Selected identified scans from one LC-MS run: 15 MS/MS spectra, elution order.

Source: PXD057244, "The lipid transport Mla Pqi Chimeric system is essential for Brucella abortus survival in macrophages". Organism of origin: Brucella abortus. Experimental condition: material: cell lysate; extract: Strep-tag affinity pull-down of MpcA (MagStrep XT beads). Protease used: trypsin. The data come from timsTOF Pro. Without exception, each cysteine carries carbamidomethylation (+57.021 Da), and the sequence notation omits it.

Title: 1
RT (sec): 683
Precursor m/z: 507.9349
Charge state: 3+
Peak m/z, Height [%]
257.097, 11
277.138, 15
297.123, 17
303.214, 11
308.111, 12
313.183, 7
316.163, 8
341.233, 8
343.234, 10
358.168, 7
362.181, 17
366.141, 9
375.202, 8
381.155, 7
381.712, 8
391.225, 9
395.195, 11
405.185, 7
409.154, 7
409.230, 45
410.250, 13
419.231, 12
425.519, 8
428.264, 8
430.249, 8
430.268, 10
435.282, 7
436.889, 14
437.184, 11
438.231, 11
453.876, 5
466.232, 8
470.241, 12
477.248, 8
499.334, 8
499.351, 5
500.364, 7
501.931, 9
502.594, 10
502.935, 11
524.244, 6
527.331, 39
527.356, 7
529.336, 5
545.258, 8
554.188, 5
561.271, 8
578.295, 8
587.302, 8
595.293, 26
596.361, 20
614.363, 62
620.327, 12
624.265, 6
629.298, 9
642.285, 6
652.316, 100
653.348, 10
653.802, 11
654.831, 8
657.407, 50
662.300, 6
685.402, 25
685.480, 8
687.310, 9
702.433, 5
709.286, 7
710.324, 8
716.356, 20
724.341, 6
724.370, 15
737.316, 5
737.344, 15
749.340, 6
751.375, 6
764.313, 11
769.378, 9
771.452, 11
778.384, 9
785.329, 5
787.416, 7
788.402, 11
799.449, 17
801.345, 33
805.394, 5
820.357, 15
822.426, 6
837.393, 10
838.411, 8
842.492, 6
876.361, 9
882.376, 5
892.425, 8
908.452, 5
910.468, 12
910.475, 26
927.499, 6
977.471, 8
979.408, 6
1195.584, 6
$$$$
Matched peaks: 409.230: y3 +PHR, 595.293: y5 +AD, 652.316: y6 +G, 362.181: y7++ +A, 837.393: y8 +N, 341.233: b3 +RIA, 428.264: b4 +S, 527.331: b5 +V, 614.363: b6 +S, 685.402: b7 +A, 799.449: b8 +N, 927.499: b10 +AG, 820.357: y8-NH3, 977.471: y10-H2O, 410.250: b4-H2O, 596.361: b6-H2O, 391.225: b8-H2O++, 910.475: b10-NH3, 499.334: a5, 657.407: a7, 771.452: a8, 501.931: precursor-H2O+++
Leading candidate: RIASVSANAGADPHR
Confidence in the match: high
Alternative assignments: n/a

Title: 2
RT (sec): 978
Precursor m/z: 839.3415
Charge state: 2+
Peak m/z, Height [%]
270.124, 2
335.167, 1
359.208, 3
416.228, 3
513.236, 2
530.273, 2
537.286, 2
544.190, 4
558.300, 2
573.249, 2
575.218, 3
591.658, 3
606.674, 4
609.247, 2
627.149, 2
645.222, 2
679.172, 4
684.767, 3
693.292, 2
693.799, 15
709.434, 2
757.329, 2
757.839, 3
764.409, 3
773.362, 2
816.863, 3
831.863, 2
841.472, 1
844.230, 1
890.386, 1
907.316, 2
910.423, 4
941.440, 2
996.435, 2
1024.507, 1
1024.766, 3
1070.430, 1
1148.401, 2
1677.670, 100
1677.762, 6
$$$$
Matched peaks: 359.208: y3 +PSR, 416.228: y4 +G, 530.273: y5 +N, 773.362: y7 +NE, 910.423: y8 +H, 693.292: y11++ +WEC, 1148.401: b8, 513.236: y5-NH3, 684.767: y11-NH3++
Leading candidate: YEWECHNENGPSR
Confidence in the match: fairly high
Alternative assignments: n/a

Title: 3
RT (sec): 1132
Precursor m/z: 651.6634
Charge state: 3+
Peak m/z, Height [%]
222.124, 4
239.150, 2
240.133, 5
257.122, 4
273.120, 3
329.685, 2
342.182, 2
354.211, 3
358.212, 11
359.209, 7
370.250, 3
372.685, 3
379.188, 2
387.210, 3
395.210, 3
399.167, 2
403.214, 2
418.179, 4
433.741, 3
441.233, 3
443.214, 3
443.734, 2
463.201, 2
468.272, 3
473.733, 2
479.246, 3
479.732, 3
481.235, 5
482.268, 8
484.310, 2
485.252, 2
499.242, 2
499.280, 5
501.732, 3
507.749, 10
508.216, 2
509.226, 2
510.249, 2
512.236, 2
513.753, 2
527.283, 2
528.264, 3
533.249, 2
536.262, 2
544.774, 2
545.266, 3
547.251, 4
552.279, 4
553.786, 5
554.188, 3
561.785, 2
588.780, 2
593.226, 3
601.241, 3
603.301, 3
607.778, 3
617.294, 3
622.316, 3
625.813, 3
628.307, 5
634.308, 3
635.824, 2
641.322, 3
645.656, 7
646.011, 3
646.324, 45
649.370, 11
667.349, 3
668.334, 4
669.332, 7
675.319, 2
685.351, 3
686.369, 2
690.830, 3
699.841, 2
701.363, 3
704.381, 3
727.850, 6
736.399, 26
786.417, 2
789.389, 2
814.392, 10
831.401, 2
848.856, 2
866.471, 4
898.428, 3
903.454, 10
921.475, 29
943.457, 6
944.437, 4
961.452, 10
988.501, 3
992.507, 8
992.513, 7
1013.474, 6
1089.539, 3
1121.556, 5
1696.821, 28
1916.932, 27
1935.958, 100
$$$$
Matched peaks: 358.212: y3 +PNK, 649.370: y5 +YK, 736.399: y6 +S, 921.475: y8 +GQ, 992.513: y9 +A, 1121.556: y10 +E, 727.850: y13++ +GEF, 1696.821: y15 +LE, 370.250: b3 +QKL, 499.280: b4 +E, 685.351: b6 +GE, 961.452: b8 +FE, 481.235: b8++, 1089.539: b10 +AG, 545.266: b10++, 903.454: y8-H2O, 552.279: y10-H2O++, 625.813: y11-H2O++, 690.830: y12-NH3++, 239.150: b2-H2O, 240.133: b2-NH3, 482.268: b4-NH3, 667.349: b6-H2O, 668.334: b6-NH3, 943.457: b8-H2O, 944.437: b8-NH3, 507.749: b9-H2O++, 536.262: b10-H2O++, 789.389: b14-H2O++, 645.656: precursor-H2O+++, 257.122: internal AGQ, 273.120: internal GQS
Leading candidate: QKLEGEFEAGQSYKPNK
Confidence in the match: high
Alternative assignments: n/a

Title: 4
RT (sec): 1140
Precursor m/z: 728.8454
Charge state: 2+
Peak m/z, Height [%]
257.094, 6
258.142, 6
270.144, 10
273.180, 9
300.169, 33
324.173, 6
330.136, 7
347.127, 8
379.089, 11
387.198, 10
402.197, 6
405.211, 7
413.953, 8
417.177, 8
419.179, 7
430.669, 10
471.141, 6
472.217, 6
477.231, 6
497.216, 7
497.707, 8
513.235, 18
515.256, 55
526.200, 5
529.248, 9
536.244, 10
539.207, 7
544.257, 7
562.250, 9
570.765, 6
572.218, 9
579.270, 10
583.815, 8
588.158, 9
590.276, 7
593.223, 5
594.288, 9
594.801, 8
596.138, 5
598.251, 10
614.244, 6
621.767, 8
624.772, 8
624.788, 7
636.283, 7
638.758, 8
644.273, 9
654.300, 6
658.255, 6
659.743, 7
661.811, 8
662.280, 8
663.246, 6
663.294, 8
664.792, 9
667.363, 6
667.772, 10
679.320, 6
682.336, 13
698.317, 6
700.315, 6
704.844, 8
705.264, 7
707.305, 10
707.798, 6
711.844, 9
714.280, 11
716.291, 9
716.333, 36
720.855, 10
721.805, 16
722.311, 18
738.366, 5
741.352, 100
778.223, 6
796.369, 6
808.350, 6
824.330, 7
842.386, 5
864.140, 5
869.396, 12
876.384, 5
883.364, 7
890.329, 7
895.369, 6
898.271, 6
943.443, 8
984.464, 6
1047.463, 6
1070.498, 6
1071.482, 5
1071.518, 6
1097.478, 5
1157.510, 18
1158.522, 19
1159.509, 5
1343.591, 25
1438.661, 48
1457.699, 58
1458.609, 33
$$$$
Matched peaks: 515.256: y4, 741.352: y6 +PE, 869.396: y7 +Q, 1070.498: y9 +SN, 1157.510: y10 +S, 579.270: y10++, 1343.591: y11 +W, 300.169: b2 +LW, 387.198: b3 +S, 716.333: b6 +SNQ, 663.294: y11-H2O++, 698.317: b6-H2O, 796.369: b7-NH3, 1158.522: y10 isotope
Leading candidate: LWSSNQPEPENR
Confidence in the match: high
Alternative assignments: n/a

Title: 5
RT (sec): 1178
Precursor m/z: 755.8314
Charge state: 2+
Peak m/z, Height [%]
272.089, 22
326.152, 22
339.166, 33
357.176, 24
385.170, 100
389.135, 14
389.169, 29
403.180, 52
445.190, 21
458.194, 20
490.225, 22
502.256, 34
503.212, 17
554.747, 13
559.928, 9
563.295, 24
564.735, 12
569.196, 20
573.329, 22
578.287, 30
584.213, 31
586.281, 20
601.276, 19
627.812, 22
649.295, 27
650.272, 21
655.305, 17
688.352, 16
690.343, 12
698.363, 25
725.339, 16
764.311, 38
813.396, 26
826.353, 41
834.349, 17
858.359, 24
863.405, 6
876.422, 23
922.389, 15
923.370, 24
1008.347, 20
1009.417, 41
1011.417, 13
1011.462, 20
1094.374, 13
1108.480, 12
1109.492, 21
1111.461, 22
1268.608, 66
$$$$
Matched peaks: 649.295: y5, 764.311: y6 +D, 922.389: y8 +AS, 1009.417: y9 +S, 1108.480: y10 +V, 554.747: y10++, 403.180: b4, 502.256: b5 +V, 272.089: b3-H2O, 385.170: b4-H2O
Leading candidate: DSSLVSASDPEEM[+15.9949]K
Confidence in the match: fairly high
Alternative assignments: n/a

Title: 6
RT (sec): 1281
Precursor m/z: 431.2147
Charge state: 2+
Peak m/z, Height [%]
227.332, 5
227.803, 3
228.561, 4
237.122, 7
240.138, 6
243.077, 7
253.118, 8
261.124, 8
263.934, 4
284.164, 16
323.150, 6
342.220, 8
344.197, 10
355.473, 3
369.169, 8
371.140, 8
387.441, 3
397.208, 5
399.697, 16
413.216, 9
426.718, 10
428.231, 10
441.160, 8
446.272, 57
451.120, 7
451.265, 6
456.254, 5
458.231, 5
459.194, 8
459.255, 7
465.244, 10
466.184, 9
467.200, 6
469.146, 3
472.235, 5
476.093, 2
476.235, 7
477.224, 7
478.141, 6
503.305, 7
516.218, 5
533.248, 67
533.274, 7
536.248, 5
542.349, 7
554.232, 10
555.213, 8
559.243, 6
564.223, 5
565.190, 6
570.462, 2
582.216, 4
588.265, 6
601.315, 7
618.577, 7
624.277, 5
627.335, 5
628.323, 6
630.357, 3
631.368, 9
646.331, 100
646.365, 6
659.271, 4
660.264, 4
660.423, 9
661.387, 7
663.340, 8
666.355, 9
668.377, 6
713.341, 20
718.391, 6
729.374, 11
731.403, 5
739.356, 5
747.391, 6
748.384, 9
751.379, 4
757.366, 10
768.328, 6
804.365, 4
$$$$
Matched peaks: 533.248: y4, 646.331: y5 +L, 747.391: y6 +T, 459.194: y3-NH3, 516.218: y4-NH3, 628.323: y5-H2O, 729.374: y6-H2O
Leading candidate: NTLGWDR
Confidence in the match: fairly high
Alternative assignments: n/a

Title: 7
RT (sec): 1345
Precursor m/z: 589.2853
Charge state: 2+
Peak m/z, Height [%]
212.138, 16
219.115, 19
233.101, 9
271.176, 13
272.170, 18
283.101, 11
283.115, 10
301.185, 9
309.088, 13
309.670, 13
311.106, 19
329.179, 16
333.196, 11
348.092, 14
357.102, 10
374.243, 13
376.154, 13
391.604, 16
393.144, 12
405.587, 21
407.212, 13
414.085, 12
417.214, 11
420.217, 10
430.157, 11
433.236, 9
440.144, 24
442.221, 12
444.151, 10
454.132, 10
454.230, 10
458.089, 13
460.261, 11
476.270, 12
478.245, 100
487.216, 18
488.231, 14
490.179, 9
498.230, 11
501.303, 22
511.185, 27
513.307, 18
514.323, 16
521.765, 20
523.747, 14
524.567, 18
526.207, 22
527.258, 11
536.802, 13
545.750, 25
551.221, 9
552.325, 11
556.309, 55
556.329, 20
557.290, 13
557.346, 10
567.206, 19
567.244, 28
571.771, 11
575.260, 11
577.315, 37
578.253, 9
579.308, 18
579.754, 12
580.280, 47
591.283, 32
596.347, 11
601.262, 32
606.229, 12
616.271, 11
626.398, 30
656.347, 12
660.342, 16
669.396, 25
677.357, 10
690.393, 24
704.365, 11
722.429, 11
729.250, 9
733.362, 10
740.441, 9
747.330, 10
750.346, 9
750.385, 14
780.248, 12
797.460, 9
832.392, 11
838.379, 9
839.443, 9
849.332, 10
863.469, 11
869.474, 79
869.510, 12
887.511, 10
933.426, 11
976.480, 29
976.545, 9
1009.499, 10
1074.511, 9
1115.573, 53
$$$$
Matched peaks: 478.245: y4, 577.315: y5 +V, 690.393: y6 +L, 976.480: y9 +DGN, 601.262: b6, 626.398: y6-CH4SO, 740.441: y7-CH4SO, 797.460: y8-CH4SO, 523.747: y10-NH3++, 357.102: b4-NH3, 557.290: precursor-CH4SO++, 580.280: precursor-H2O++
Leading candidate: NSDGNLVVM[+15.9949]GR
Confidence in the match: fairly high
Alternative assignments: n/a

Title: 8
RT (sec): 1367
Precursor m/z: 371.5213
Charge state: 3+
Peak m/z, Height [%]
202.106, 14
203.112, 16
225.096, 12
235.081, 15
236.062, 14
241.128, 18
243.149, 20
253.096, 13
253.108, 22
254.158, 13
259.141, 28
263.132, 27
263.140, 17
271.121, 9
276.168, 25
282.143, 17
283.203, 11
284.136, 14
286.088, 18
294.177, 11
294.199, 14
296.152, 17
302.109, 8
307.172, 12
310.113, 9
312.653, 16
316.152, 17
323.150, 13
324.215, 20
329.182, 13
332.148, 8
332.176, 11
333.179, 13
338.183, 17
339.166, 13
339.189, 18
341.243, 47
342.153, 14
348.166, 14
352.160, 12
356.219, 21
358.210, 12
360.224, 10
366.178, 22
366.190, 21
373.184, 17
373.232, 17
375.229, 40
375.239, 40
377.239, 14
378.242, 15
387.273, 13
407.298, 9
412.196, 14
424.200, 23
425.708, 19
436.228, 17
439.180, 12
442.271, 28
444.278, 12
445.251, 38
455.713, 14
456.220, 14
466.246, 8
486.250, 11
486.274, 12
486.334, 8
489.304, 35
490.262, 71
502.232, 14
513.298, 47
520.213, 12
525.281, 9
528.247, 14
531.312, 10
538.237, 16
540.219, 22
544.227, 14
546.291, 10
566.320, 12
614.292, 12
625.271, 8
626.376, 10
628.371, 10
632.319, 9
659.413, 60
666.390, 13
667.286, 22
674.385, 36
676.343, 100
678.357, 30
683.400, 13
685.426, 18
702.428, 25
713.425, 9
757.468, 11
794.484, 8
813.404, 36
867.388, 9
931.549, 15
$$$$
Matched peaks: 276.168: y2 +TR, 375.239: y3 +V, 490.262: y4 +D, 676.343: y5 +W, 813.404: y6 +H, 259.141: y2-NH3, 358.210: y3-NH3, 455.713: y7-H2O++, 282.143: b3-H2O
Leading candidate: ALDHWDVTR
Confidence in the match: high
Alternative assignments: n/a

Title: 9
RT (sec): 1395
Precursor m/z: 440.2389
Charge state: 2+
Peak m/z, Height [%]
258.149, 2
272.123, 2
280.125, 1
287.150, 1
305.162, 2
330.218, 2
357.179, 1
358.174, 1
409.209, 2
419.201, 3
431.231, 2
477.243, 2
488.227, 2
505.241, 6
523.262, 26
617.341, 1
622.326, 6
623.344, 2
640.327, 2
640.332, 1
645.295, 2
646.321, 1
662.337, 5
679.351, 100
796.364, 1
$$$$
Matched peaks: 523.262: y4, 622.326: y5 +V, 679.351: y6 +G, 258.149: b3 +SIG, 305.162: y2-NH3, 419.201: y3-NH3, 662.337: y6-NH3, 431.231: precursor-H2O++, 358.174: internal GVSN
Leading candidate: SIGVSNFR
Confidence in the match: fairly high
Alternative assignments: n/a

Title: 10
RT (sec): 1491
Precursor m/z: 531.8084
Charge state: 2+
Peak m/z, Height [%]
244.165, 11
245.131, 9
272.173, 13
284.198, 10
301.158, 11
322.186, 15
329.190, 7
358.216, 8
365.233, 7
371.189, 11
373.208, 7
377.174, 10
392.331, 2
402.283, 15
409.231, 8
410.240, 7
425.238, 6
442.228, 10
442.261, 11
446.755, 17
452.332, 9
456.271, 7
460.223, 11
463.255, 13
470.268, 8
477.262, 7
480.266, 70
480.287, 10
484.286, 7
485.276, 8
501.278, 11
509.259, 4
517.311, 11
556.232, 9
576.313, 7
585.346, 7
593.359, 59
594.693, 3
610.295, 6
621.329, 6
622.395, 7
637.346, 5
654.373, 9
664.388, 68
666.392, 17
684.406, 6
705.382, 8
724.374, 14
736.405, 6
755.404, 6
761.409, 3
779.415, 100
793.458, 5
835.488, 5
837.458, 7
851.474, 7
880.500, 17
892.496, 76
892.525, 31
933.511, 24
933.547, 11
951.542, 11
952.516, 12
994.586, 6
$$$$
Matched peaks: 272.173: y2 +PR, 409.231: y3 +H, 480.266: y4 +A, 593.359: y5 +I, 664.388: y6 +A, 779.415: y7 +D, 892.496: y8 +L, 446.755: y8++, 284.198: b3 +AVL, 470.268: b5 +DA, 654.373: b7 +IA, 761.409: y7-H2O, 322.186: internal IAH
Leading candidate: AVLDAIAHPR
Confidence in the match: high
Alternative assignments: n/a

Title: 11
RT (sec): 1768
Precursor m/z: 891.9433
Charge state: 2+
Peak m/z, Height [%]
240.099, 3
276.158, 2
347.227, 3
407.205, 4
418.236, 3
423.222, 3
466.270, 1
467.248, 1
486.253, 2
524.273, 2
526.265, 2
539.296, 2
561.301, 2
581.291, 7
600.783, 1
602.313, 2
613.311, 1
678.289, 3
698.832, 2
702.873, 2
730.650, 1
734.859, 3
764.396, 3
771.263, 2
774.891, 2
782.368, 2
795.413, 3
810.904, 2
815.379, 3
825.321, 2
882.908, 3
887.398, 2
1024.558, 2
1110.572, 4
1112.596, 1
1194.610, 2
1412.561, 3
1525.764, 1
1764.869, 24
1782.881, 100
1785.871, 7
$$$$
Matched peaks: 276.158: y2 +EK, 423.222: y3 +F, 524.273: y4 +T, 581.291: y5 +G, 795.413: y7 +TL, 1110.572: y10 +SDL, 1525.764: y14, 240.099: b2-H2O, 526.265: b5-H2O, 1782.881: precursor
Leading candidate: EQGKTESDLTLGTFEK
Confidence in the match: fairly high
Alternative assignments: n/a

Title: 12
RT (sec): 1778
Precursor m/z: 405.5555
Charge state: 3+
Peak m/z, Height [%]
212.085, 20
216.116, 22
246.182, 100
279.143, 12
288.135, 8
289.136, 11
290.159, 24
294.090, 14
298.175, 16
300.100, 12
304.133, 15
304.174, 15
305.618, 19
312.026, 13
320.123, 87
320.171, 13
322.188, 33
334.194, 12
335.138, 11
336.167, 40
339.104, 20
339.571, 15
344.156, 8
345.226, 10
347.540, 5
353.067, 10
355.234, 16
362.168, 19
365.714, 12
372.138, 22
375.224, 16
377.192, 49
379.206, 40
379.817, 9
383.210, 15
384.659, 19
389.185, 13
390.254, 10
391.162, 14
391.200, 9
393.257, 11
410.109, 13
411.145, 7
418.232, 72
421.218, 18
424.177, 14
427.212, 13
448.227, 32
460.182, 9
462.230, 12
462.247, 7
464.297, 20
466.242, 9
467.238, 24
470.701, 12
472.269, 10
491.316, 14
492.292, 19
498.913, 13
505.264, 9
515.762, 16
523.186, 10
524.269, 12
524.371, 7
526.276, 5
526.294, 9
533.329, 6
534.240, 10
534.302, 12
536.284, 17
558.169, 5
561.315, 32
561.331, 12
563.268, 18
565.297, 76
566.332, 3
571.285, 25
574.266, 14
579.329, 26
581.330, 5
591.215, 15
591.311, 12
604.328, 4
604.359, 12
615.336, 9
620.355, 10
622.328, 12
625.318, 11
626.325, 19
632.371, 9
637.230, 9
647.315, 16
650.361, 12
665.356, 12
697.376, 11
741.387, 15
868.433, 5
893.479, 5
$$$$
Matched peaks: 246.182: y2 +VK, 418.232: y4 +GD, 565.297: y5 +F, 893.479: y9, 515.762: y10++ +H, 322.188: b3 +ALH, 379.206: b4 +G, 492.292: b5 +L, 579.329: b6 +S, 650.361: b7 +A, 304.174: b3-H2O, 561.315: b6-H2O, 464.297: a5, 320.123: internal FGD, 391.162: internal AFGD
Leading candidate: ALHGLSAFGDVK
Confidence in the match: high
Alternative assignments: n/a

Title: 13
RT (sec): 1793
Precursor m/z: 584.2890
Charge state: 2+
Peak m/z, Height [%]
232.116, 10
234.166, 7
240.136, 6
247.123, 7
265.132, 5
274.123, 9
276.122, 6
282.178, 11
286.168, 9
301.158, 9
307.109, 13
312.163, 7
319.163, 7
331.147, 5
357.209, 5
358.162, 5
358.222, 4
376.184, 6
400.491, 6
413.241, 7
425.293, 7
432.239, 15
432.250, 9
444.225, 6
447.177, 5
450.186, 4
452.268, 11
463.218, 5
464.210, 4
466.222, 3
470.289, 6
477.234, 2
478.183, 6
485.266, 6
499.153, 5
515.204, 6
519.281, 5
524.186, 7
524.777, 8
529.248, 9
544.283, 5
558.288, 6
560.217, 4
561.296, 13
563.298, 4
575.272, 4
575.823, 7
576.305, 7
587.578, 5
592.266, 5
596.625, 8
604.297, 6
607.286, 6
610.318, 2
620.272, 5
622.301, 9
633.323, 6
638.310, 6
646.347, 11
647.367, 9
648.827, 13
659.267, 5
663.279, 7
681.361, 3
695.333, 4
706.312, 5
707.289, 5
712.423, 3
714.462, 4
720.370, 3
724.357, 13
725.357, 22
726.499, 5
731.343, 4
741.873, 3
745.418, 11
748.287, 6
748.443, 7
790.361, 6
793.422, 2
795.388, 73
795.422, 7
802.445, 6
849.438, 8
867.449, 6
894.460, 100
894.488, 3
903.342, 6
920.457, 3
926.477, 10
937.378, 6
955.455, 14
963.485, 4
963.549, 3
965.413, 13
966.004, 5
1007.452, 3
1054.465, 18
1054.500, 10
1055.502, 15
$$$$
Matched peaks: 319.163: y3 +DGK, 432.250: y4 +L, 561.296: y5 +E, 724.357: y6 +Y, 795.388: y7 +A, 894.460: y8 +V, 1054.500: y9 +C, 274.123: b2 +IC, 444.225: b4 +VA, 607.286: b5 +Y, 331.147: internal CVA, 358.162: internal ELD, 463.218: internal VAYE, 477.234: internal AYEL
Leading candidate: ICVAYELDGK
Confidence in the match: high
Alternative assignments: n/a

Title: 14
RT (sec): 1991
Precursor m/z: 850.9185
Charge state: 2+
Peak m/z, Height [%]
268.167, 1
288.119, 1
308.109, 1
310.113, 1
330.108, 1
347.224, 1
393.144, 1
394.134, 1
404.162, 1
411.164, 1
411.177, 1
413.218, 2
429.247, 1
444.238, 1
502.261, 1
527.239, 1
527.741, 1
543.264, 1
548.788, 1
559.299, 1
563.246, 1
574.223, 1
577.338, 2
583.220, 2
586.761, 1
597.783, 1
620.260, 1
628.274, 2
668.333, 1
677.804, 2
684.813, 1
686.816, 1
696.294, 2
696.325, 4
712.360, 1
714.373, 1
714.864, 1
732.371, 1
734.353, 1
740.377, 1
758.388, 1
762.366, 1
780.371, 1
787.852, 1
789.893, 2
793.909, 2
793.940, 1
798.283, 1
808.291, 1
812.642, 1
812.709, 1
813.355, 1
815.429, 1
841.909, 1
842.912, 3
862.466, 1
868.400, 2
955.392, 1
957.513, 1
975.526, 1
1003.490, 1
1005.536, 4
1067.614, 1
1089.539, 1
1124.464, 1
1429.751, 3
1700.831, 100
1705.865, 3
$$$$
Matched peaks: 347.224: y3 +LSK, 577.338: y5 +MV, 1005.536: y10, 714.373: y14++, 411.164: b4, 583.220: b6 +GD, 696.294: b7 +I, 527.239: b11++, 628.274: b13++ +AM, 677.804: b14++ +V, 734.353: b15++ +L, 815.429: y8-H2O, 393.144: b4-H2O, 841.909: precursor-H2O++, 1700.831: precursor, 527.741: b11++ isotope
Leading candidate: DASHGDIATNAAMVLSK
Confidence in the match: fairly high
Alternative assignments: n/a

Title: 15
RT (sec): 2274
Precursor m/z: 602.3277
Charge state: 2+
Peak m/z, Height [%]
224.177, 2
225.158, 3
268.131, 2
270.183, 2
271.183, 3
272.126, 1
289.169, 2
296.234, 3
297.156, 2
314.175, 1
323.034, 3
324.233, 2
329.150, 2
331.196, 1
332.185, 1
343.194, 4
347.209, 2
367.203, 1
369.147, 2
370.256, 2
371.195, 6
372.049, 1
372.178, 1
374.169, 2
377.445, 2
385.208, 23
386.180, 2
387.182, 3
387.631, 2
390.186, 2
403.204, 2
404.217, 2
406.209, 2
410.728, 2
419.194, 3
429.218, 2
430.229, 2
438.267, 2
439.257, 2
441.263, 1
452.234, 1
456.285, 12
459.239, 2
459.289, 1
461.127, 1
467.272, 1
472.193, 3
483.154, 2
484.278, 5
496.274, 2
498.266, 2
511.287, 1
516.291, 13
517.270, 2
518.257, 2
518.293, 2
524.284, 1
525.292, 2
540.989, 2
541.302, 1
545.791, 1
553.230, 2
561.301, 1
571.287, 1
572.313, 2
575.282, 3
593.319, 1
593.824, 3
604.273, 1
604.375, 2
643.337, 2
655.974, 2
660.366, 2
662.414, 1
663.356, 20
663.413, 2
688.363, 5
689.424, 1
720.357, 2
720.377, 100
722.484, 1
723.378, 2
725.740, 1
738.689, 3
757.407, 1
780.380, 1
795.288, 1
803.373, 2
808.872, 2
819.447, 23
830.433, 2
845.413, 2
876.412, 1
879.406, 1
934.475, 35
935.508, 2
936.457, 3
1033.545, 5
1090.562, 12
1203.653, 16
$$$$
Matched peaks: 403.204: y4, 516.291: y5 +I, 663.356: y6 +F, 332.185: y6++, 720.377: y7 +G, 819.447: y8 +V, 934.475: y9 +D, 1033.545: y10 +V, 517.270: y10++, 1090.562: y11 +G, 545.791: y11++, 270.183: b3 +IGV, 385.208: b4 +D, 484.278: b5 +V, 541.302: b6 +G, 688.363: b7 +F, 386.180: y4-NH3, 367.203: b4-H2O, 456.285: a5, 593.319: precursor-H2O++, 593.824: precursor-NH3++, 1203.653: precursor, 272.126: internal GVD, 371.195: internal GVDV, 419.194: internal DVGF
Leading candidate: IGVDVGFINGGR
Confidence in the match: high
Alternative assignments: n/a